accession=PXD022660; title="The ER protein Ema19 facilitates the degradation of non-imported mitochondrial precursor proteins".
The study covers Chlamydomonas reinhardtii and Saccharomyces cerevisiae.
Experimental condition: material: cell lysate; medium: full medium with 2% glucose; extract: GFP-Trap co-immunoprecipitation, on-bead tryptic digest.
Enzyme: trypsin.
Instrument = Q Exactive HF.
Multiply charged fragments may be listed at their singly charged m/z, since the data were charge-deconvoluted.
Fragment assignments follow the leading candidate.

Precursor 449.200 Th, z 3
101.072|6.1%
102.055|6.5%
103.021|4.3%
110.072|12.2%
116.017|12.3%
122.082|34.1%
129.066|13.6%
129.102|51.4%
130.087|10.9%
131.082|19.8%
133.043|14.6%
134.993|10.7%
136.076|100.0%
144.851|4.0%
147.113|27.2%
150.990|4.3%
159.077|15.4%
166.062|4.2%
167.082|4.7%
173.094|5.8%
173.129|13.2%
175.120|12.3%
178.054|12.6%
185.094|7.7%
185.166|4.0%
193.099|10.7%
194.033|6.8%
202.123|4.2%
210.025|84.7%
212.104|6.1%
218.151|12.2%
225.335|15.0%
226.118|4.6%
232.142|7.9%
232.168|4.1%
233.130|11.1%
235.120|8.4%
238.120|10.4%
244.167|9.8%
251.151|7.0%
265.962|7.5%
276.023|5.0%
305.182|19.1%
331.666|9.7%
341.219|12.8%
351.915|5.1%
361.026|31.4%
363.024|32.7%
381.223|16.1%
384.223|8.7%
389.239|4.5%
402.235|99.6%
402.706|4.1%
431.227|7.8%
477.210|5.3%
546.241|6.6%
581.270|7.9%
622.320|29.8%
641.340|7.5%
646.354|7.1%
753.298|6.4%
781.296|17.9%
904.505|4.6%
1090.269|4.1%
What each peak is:
m/z 147.113: y1
m/z 218.151: y2
m/z 305.182: y3
m/z 402.235: y4
m/z 622.320: y6
m/z 477.210: b4
m/z 781.296: b7
m/z 129.102: y1-H2O
m/z 130.087: y1-NH3
m/z 384.223: y4-H2O
m/z 753.298: a7
m/z 133.043: imm(C(cam))
m/z 136.076: imm(Y)
Best hit: KTC[Carbamidomethyl]SSC[Carbamidomethyl]GYPSAK
Probability: 99%
Mods: carbamidomethylation on C3 and carbamidomethylation on C6
Matched intensity: 41%
Cleavages seen: 7 of 11
Protein: Large ribosomal subunit protein eL37B (RPL37B, P51402)
Location: 32-43
Species: Saccharomyces cerevisiae
Measured neutral mass: 1344.578 Da
Residues whose order the peaks leave open: K1-S4, S5-C6